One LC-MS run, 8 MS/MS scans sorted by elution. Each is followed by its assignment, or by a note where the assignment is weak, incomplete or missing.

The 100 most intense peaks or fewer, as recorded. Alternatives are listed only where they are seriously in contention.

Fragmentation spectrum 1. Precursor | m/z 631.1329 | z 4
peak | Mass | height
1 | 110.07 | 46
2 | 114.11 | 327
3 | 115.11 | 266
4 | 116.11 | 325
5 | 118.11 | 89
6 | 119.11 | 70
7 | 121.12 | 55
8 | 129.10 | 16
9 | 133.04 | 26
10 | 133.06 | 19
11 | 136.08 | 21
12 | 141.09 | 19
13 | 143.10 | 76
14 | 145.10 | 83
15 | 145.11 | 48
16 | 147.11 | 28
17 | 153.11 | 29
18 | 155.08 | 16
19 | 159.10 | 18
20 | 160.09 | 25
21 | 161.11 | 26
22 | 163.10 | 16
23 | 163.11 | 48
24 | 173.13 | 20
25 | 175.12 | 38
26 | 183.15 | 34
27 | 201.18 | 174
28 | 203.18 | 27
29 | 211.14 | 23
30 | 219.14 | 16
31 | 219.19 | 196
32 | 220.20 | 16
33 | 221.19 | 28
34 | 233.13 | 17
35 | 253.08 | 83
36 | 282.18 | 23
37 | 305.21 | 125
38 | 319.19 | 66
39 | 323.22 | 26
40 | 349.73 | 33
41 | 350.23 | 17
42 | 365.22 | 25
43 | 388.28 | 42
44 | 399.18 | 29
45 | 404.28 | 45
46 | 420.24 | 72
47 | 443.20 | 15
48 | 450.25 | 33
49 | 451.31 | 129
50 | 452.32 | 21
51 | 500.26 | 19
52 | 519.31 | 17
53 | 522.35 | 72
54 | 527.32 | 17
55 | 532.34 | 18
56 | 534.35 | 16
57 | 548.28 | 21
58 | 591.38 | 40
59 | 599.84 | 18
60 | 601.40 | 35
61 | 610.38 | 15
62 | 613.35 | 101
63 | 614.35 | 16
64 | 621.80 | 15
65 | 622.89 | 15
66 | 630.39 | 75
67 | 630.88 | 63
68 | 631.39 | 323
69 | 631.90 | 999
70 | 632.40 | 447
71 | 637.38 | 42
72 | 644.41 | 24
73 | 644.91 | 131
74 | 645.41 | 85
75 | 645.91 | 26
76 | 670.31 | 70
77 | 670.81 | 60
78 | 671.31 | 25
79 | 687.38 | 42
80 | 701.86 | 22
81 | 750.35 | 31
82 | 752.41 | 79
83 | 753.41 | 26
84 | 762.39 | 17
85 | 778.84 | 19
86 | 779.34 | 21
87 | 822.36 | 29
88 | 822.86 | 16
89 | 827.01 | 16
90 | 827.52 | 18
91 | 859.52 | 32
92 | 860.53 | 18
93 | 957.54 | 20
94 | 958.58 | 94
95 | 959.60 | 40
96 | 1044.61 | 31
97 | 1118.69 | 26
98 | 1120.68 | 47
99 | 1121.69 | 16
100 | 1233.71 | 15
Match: K[iTRAQ8plex]TGPPAK[iTRAQ8plex]PLATVDDAK[iTRAQ8plex]
Reliability: 60%
Other contenders: [iTRAQ8plex]-KTGPPAK[iTRAQ8plex]PLATVDDAK[iTRAQ8plex] (35%)
Interpreted peaks for the leading candidate: tag reporter = 114.11, tag reporter = 116.11, tag reporter = 115.11, b7++ = 644.91, y1+ = 451.31, tag ion = 305.21, tag reporter = 118.11, b7++ 13C = 645.41, y4+ = 752.41, y2+ = 522.35, tag reporter = 119.11, y3++ = 319.19, tag reporter = 121.12, y3+ = 637.38, b3+ = 591.38, b7++ 13C2 = 645.91, y4+ 13C = 753.41, y1+ 13C = 452.32, y13-NH3++ = 957.54, b11-NH3++ = 827.52, b11-H2O++ = 827.01, b2+ = 534.35, y9+ = 1233.71

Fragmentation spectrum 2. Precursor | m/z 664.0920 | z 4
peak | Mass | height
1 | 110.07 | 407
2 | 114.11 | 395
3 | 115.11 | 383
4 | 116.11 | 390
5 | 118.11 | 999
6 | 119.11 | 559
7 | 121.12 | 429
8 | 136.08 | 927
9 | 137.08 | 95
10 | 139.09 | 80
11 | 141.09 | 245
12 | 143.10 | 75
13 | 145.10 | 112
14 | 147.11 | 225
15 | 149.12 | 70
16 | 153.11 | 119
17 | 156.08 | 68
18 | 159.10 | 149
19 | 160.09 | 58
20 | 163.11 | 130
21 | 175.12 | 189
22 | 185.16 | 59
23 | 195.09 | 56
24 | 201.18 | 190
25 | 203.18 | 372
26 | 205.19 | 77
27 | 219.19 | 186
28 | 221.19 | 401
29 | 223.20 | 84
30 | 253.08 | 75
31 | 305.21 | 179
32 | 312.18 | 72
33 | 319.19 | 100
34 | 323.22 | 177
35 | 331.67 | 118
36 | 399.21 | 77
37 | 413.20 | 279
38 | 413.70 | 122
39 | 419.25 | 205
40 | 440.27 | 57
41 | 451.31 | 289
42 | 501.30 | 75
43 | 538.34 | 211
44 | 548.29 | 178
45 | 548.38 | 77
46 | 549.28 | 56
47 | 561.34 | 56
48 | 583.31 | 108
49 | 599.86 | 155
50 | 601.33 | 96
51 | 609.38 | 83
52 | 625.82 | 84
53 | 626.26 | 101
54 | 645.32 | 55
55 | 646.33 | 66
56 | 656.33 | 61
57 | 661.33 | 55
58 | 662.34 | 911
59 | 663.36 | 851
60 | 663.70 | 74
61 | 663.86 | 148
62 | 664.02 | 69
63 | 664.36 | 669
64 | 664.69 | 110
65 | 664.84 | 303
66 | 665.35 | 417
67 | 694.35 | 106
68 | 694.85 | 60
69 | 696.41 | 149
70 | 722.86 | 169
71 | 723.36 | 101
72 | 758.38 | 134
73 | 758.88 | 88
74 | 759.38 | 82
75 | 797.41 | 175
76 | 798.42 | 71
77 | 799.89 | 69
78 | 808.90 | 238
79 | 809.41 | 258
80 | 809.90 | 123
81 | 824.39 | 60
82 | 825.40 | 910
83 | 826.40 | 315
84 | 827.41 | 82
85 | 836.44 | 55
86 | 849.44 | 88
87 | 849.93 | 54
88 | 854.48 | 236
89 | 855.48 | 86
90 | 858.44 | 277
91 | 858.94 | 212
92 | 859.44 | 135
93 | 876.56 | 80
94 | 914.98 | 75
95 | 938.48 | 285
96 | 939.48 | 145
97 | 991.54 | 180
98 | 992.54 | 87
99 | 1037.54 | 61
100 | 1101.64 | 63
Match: [iTRAQ8plex]-NENYIVTAGHC[Carbamidomethyl]VHGTSASK[iTRAQ8plex]
Reliability: 99%
Other contenders: none found
Interpreted peaks: tag reporter = 118.11, Y immonium = 136.08, b3+ = 662.34, b4+ = 825.40, tag reporter = 119.11, tag reporter = 121.12, H immonium = 110.07, tag reporter = 114.11, tag reporter = 116.11, tag reporter = 115.11, b4+ 13C = 826.40, y1+ = 451.31, b5+ = 938.48, y14++ = 858.44, y13++ 13C = 809.41, y13++ = 808.90, y6+ = 854.48, y14++ 13C = 858.94, y2+ = 538.34, b1+ = 419.25, y7+ = 991.54, b2+ = 548.29, a4+ = 797.41, y11++ = 722.86, y4+ = 696.41, b5+ 13C = 939.48, y14++ 13C2 = 859.44, y12++ = 758.38, y13++ 13C2 = 809.90, y10++ = 694.35, y11++ 13C = 723.36, Y immonium 13C = 137.08, y14-H2O++ = 849.44, y12++ 13C = 758.88, y7+ 13C = 992.54, y6+ 13C = 855.48, y9++ = 625.82, y3+ = 609.38, b4+ 13C2 = 827.41, y12++ 13C2 = 759.38, y15++ = 914.98, a4+ 13C = 798.42, y13-H2O++ = 799.89, b6+ = 1037.54, y10++ 13C = 694.85, internal GH = 195.09, b3-NH3+ = 645.32, y14-NH3++ = 849.93

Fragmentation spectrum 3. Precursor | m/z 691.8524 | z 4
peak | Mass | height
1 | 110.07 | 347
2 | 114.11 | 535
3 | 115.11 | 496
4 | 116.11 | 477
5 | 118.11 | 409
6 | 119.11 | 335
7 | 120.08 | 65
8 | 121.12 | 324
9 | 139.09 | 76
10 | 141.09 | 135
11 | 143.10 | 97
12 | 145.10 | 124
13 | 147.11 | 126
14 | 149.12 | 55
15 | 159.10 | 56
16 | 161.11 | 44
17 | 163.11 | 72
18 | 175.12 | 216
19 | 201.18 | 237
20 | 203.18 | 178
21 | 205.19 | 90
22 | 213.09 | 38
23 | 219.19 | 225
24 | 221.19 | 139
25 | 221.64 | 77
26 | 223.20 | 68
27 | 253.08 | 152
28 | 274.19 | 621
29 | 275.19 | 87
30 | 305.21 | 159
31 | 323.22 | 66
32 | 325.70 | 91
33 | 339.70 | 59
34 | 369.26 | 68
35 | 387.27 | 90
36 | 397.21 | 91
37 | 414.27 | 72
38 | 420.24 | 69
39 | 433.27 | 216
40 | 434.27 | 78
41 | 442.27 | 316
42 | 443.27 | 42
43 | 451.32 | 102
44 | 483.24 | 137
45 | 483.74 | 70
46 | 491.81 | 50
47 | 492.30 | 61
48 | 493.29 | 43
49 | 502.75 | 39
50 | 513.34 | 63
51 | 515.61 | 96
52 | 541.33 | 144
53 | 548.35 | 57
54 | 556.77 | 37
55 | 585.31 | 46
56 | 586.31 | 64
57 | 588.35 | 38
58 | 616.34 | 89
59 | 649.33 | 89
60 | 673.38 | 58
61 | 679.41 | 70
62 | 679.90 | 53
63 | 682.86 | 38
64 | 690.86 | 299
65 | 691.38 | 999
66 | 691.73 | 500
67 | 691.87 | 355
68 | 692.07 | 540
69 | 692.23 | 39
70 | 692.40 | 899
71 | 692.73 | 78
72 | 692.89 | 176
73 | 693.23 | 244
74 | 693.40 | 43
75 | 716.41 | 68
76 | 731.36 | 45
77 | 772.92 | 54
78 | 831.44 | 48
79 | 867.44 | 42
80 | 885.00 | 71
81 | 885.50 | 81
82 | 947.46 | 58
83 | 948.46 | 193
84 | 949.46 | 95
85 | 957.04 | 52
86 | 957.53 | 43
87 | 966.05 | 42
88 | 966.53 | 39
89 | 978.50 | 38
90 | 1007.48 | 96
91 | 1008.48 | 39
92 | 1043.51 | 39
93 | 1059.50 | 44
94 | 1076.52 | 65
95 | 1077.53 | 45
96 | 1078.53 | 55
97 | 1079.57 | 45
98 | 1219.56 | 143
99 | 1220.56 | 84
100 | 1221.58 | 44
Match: [iTRAQ8plex]-HVHDGDFK[iTRAQ8plex]PDFEN[Deamidated]QVDVR selected as M+1
Reliability: 85%
Other contenders: none found
Interpreted peaks: y2+ = 274.19, tag reporter = 114.11, tag reporter = 115.11, tag reporter = 116.11, tag reporter = 118.11, H immonium = 110.07, tag reporter = 119.11, tag reporter = 121.12, b1+ = 442.27, y1+ = 175.12, y13-H2O++ = 948.46, b2+ = 541.33, y10+ = 1219.56, b6++ = 483.24, y8+ = 1007.48, b8+++ = 515.61, b4++ = 397.21, y5+ = 616.34, y2+ 13C = 275.19, y10+ 13C = 1220.56, b1++ = 221.64, a1+ = 414.27, b6++ 13C = 483.74, b10+++ = 586.31, a2+ = 513.34, b3++ = 339.70, b6-H2O+ = 947.46, b8++ = 772.92, y6+ = 731.36, b1+ 13C = 443.27, y15++ = 1043.51, y8+ 13C = 1008.48, internal PD = 213.09, b7++ = 556.77

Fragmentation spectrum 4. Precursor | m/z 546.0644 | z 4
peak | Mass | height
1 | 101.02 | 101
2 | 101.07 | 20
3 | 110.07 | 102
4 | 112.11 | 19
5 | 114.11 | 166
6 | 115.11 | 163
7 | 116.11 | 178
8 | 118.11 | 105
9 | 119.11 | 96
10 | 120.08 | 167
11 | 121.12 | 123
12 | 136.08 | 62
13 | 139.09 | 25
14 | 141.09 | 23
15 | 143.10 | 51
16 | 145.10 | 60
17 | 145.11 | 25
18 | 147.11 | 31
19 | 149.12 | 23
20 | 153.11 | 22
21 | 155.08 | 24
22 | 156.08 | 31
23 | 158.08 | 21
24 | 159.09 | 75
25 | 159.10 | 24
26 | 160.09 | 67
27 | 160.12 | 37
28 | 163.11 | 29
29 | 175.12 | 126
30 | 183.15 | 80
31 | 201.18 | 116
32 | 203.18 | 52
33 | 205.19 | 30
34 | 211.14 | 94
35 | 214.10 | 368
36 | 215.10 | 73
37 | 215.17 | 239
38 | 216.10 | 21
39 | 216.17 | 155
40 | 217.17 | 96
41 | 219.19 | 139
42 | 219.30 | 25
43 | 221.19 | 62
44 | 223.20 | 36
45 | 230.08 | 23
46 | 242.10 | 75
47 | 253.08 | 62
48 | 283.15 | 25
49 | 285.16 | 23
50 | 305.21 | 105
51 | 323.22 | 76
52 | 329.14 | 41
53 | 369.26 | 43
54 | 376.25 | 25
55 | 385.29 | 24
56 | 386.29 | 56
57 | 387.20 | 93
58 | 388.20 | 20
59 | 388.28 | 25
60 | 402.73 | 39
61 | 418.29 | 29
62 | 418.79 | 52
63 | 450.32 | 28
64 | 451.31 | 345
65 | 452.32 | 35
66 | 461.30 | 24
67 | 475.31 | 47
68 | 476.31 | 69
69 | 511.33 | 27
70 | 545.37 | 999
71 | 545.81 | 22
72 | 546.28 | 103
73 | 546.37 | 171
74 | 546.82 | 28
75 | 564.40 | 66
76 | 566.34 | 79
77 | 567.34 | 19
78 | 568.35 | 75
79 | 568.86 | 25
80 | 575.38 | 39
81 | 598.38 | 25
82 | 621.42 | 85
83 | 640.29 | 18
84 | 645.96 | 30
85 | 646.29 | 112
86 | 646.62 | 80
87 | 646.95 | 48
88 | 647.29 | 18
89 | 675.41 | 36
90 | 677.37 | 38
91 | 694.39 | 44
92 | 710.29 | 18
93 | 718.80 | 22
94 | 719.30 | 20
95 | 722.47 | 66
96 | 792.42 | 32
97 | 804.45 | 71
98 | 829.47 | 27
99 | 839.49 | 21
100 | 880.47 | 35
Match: [iTRAQ8plex]-K[iTRAQ8plex]VGQNFADDFK[iTRAQ8plex]
Reliability: 90%
Other contenders: none found
Interpreted peaks: y1+ = 451.31, tag reporter = 116.11, tag reporter = 114.11, tag reporter = 115.11, tag reporter = 121.12, tag reporter = 118.11, tag ion = 305.21, tag reporter = 119.11, b5++ = 568.35, b2++ = 418.79, b1++ = 369.26, y1+ 13C = 452.32, b9++ = 792.42, b4++ = 511.33, y2+ = 598.38, b5++ 13C = 568.86, Q immonium = 101.07

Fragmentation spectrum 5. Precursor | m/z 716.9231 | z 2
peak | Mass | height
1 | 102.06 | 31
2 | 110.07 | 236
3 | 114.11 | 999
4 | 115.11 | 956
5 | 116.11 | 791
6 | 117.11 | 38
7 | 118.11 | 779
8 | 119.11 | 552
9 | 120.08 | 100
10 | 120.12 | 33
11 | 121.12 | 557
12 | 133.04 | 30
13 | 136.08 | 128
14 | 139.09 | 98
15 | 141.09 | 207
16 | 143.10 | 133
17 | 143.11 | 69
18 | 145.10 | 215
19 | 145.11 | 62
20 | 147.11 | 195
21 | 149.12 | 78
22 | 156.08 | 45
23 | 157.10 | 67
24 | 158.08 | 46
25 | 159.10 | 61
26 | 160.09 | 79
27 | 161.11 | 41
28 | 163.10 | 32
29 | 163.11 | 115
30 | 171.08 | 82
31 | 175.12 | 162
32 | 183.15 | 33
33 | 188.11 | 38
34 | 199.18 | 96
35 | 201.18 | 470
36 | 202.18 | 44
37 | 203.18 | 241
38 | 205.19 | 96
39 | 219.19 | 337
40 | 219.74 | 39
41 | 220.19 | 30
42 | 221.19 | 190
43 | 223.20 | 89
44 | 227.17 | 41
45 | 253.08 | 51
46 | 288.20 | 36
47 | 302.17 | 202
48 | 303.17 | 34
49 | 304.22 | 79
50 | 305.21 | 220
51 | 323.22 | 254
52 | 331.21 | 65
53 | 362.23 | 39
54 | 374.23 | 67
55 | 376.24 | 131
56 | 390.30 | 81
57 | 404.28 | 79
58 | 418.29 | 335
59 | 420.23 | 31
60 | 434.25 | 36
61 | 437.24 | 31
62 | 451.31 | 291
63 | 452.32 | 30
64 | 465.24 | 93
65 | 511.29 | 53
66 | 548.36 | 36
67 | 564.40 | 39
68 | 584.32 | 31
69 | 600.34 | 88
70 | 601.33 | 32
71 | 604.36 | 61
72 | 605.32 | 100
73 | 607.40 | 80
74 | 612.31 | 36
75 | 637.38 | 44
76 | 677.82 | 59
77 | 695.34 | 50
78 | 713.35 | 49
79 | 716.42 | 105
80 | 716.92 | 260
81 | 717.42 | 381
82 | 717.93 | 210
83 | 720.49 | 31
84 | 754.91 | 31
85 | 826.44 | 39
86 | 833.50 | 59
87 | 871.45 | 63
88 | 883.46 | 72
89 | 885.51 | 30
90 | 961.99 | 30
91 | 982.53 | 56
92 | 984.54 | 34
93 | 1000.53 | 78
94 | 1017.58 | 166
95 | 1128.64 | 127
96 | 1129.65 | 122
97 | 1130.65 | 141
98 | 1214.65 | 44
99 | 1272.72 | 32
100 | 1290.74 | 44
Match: [iTRAQ8plex]-C[Carbamidomethyl]FTLGVK[iTRAQ8plex]
Reliability: 80%
Other contenders: none found
Interpreted peaks: tag reporter = 114.11, tag reporter = 115.11, tag reporter = 116.11, tag reporter = 118.11, tag reporter = 121.12, tag reporter = 119.11, prec++ 13C = 717.42, y1+ = 451.31, prec++ = 716.92, b1+ = 465.24, y3+ = 607.40, b5+ = 883.46, b6+ = 982.53, b3-H2O+ = 695.34, b3+ = 713.35, b4+ = 826.44, tag reporter = 117.11, b2+ = 612.31, tag reporter = 120.12, a1+ = 437.24, y4+ = 720.49, a2+ = 584.32, y1+ 13C = 452.32, C(cam) immonium = 133.04

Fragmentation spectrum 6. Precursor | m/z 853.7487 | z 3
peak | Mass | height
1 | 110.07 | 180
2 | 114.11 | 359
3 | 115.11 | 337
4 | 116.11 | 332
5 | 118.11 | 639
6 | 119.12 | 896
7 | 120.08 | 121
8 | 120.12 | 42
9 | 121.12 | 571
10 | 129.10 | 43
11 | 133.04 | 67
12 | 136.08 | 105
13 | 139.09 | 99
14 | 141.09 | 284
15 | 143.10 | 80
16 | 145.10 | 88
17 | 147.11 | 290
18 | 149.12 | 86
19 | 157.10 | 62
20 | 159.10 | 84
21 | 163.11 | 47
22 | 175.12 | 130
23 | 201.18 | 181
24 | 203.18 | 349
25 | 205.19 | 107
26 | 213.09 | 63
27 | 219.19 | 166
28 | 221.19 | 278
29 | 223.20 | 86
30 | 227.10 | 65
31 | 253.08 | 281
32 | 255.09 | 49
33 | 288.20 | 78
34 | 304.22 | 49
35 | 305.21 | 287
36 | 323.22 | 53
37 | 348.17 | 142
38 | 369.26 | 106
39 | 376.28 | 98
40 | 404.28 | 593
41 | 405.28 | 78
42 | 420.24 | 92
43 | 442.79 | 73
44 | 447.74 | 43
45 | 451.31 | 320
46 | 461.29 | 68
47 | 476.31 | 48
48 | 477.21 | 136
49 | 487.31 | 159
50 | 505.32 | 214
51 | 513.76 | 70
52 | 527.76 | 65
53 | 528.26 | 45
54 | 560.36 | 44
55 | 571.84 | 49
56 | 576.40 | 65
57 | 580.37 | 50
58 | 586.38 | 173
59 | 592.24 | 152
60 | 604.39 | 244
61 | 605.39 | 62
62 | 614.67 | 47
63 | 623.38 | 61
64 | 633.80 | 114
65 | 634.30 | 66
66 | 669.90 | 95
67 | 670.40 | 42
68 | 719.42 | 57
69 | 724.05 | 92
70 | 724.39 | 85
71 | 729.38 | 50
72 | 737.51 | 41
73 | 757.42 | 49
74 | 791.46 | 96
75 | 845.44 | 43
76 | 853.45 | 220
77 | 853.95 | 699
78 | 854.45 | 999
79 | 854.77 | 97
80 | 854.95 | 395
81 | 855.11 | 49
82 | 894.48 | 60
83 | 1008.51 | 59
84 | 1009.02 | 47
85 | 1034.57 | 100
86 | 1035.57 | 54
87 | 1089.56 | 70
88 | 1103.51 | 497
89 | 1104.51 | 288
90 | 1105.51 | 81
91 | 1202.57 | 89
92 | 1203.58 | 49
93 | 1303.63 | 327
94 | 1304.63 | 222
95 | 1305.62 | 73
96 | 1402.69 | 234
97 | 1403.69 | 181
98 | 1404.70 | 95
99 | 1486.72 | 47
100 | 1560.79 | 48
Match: [iTRAQ8plex]-FGFTHC[Carbamidomethyl]PDVC[Carbamidomethyl]PDELEK[iTRAQ8plex]
Reliability: 90%
Other contenders: none found
Interpreted peaks: tag reporter = 119.12, tag reporter = 118.11, tag reporter = 121.12, tag reporter = 114.11, tag reporter = 115.11, tag reporter = 116.11, y1+ = 451.31, H immonium = 110.07, b8++ = 633.80, y6+ = 1034.57, C(cam) immonium = 133.04, b8++ 13C = 634.30, b6++ = 527.76, b5+ = 894.48, y6+ 13C = 1035.57, y2+ = 580.37, b4+ = 757.42, b6++ 13C = 528.26, b5++ = 447.74, tag reporter = 120.12

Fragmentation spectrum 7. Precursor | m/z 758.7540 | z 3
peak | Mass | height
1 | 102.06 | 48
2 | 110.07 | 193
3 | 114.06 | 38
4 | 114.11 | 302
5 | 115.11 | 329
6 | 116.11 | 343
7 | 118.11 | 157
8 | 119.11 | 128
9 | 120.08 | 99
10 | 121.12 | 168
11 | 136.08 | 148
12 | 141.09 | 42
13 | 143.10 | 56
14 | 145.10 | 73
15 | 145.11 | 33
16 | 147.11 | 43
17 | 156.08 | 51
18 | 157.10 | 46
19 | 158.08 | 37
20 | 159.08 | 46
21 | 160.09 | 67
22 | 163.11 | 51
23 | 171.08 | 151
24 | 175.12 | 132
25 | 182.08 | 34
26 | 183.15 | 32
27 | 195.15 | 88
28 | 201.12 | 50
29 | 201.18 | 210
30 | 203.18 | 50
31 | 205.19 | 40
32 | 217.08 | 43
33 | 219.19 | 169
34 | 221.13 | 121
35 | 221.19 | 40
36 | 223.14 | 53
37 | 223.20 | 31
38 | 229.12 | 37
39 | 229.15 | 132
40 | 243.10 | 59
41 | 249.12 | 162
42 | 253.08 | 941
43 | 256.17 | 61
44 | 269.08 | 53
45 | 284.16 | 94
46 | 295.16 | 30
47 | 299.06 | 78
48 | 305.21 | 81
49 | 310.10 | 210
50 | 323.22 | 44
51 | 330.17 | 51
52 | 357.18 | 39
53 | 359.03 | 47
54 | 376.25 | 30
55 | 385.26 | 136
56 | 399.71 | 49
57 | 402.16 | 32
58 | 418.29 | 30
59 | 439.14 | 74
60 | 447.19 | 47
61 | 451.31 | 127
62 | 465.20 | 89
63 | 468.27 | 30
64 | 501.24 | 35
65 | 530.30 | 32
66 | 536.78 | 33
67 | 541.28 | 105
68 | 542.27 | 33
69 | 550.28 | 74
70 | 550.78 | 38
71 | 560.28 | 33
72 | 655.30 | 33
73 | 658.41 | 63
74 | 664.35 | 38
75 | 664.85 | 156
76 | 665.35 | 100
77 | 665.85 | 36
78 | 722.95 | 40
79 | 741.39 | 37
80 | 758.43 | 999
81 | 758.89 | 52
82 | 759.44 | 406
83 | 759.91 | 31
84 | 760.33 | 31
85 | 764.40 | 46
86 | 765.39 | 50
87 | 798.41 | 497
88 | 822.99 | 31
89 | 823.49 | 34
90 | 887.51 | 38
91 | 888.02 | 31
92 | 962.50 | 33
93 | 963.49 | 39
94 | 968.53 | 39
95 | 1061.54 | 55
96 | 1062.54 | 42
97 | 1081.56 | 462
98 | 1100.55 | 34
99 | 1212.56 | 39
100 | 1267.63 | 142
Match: TGENVEEAFLETAK[iTRAQ8plex]K[iTRAQ8plex]
Reliability: 90%
Other contenders: none found
Interpreted peaks: tag reporter = 116.11, tag reporter = 115.11, tag reporter = 114.11, tag reporter = 121.12, tag reporter = 118.11, tag reporter = 119.11, y1+ = 451.31, E immonium = 102.06, b2+ = 159.08, y7++ = 722.95, y10++ = 887.51, b5+ = 501.24, y9++ 13C = 823.49, b4+ = 402.16, y10++ 13C = 888.02, y9++ = 822.99

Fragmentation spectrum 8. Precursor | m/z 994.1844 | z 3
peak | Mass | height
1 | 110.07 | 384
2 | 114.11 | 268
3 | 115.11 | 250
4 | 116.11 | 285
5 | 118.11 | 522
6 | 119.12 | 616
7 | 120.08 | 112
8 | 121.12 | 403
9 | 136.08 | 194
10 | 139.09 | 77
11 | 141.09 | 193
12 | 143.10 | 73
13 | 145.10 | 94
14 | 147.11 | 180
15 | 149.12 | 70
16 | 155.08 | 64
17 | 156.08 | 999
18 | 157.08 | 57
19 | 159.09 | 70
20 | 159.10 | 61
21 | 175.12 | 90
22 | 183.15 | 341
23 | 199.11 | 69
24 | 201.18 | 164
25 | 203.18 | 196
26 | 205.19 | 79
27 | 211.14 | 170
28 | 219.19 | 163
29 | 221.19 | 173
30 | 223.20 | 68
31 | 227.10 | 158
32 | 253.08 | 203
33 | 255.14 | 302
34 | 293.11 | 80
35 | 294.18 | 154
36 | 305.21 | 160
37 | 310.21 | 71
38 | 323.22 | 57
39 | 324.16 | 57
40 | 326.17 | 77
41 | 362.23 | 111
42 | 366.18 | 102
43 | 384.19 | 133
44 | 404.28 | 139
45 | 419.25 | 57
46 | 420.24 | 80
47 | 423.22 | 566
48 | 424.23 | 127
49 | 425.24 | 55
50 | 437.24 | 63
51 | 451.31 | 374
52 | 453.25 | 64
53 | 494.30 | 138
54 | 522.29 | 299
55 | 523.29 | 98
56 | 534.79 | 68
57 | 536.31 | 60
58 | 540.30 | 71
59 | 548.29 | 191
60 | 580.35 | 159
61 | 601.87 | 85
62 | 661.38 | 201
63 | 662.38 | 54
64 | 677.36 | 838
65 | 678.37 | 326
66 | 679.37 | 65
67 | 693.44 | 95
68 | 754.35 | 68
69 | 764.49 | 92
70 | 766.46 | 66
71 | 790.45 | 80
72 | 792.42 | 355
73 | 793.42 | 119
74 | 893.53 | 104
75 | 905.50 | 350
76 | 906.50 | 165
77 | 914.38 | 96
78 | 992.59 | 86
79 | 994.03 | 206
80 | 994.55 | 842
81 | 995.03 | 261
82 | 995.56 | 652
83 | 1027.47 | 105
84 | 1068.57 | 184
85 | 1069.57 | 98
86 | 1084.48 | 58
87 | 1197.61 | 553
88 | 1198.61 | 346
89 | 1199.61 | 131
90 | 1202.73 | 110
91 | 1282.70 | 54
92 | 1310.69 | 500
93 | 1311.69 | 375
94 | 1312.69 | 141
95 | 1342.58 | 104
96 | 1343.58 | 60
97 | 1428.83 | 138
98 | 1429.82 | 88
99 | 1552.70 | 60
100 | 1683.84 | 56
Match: [iTRAQ8plex]-GC[Carbamidomethyl]MTC[Carbamidomethyl]IGNSGPIPEPIVEAIEK[iTRAQ8plex]
Reliability: 90%
Other contenders: none found
Interpreted peaks: tag reporter = 119.12, tag reporter = 118.11, tag reporter = 121.12, y1+ = 451.31, tag reporter = 116.11, tag reporter = 114.11, tag reporter = 115.11, y2+ = 580.35, y10+ = 1428.83, b1+ = 362.23, y8+ = 1202.73, b6+ = 1027.47, y5+ = 893.53, b10+ = 1342.58, b5+ = 914.38, y3+ = 693.44, y4+ = 764.49, y10+ 13C = 1429.82, y8++ = 601.87, b4+ = 754.35, b12+ = 1552.70, b10+ 13C = 1343.58, b7+ = 1084.48

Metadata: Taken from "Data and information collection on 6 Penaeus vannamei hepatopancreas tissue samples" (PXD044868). The origin of the sample is Penaeus vannamei. The sample: material: hepatopancreas; treatment: white spot syndrome virus infection; time: 12 h post infection. Enzyme used for proteolysis: trypsin. Tandem mass spectra were obtained on Q Exactive HF.